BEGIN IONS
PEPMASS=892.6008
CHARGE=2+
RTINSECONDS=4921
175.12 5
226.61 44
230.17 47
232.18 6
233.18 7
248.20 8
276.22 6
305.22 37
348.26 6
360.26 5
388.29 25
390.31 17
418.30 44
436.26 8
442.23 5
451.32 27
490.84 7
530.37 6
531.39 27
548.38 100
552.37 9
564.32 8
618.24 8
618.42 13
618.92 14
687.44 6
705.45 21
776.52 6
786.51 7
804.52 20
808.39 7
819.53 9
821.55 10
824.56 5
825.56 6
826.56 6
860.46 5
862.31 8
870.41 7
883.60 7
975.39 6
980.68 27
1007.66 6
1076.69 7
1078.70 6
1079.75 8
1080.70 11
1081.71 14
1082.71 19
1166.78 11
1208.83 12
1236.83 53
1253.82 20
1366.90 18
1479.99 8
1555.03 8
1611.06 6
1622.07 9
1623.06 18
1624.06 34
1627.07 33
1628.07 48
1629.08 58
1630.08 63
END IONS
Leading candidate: [TMTpro]-LLSSVK[TMTpro]PK[TMTpro]
How sure: 99%
Molecular formula: C64[13C]21H149N13[15N]6O20 | Mass error: +6.6 ppm | Intensity explained: 45% | Protein: Synergin gamma (Synrg, Q5SV85) | Organism: Mus musculus
Fragment assignments:
451.32: y1
548.38: y2
980.68: y3
1079.75: y4
1166.78: y5
1253.82: y6
1366.90: y7
418.30: b1
531.39: b2
618.42: b3
705.45: b4
804.52: b5
1236.83: b6
618.92: b6²⁺
530.37: y2-H2O
687.44: b4-H2O
786.51: b5-H2O
390.31: a1
776.52: a5
1208.83: a6
883.60: prec-H2O²⁺
305.22: cleaved tag

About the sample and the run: The sample comes from Mus musculus. Sample conditions: run type: fraction series; material: neocortex; fraction: basic pH fraction 54. Proteolytic enzyme: trypsin. MS instrument: Orbitrap Exploris 480 | fragmentation: HCD.